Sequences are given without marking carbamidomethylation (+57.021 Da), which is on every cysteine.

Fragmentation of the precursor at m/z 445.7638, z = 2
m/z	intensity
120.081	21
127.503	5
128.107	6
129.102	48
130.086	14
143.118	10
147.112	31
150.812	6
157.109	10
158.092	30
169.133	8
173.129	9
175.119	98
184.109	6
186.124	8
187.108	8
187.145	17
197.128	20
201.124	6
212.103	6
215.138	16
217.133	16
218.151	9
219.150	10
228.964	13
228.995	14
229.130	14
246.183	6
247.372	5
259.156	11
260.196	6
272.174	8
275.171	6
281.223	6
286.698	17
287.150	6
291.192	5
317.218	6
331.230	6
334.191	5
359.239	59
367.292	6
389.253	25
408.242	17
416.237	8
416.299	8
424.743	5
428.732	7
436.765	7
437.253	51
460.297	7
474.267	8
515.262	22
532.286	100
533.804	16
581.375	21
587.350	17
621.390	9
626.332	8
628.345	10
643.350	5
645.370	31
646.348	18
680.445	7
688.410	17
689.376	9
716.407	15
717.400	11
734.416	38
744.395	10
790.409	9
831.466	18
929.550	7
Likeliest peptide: RFIDLAR [99%]
Modifications: none
Elemental formula: C40H67N13O10
Calculated mass: 889.5134 Da
Intensity explained: 47%
Bonds covered: 6 of 6
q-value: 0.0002
Neutral mass: 889.513 Da
Ions assigned: 175.119 y1 +R, 359.239 y3 +LA, 474.267 y4 +D, 587.350 y5 +I, 734.416 y6 +F, 532.286 b4, 645.370 b5 +L, 716.407 b6 +A, 157.109 y1-H2O, 158.092 y1-NH3, 229.130 y2-NH3, 287.150 b2-NH3, 515.262 b4-NH3, 628.345 b5-NH3, 688.410 a6, 437.253 precursor-NH3++, 120.081 imm. F

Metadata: Sample details: organism: Metallosphaera javensis; material: whole cells; treatment: none (host monoculture). enzyme=trypsin. The instrument was Orbitrap Exploris 480, and the fragmentation method was HCD.